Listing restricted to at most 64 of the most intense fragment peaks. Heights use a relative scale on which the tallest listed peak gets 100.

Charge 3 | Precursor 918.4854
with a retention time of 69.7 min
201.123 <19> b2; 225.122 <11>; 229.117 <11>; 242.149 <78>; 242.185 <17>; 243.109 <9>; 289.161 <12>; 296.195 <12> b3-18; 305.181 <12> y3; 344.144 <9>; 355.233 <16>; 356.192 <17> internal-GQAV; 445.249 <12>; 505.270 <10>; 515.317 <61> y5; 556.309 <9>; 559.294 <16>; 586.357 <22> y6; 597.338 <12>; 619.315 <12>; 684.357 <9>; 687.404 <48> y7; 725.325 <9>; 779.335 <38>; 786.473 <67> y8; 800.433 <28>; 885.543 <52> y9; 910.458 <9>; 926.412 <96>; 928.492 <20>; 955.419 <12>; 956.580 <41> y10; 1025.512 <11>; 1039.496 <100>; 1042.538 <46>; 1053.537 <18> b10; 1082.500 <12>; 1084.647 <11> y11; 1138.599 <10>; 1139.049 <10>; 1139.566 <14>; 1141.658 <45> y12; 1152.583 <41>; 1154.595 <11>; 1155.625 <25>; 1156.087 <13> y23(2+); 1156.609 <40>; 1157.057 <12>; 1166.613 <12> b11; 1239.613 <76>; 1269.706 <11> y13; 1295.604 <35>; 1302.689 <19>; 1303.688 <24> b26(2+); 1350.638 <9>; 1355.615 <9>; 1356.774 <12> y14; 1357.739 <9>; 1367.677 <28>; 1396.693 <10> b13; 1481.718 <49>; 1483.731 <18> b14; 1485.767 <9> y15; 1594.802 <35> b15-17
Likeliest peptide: ISLKPPGMDNLTESQGQAVVTAPISAK selected as M+1
ID confidence: likely, 65%
Close rivals: ISLKPPGMDNLTESQ[Deamidated]GQAVVTAPISAK (unlikely, 20%)
Observed mass: 2752.434 Da (M+1 peak)

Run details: Sampled organism(s): Nasonia vitripennis. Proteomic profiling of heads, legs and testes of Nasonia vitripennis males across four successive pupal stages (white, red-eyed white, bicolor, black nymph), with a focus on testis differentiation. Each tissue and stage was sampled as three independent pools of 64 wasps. The proteins were cleaved with trypsin. MS used: Q Exactive HF.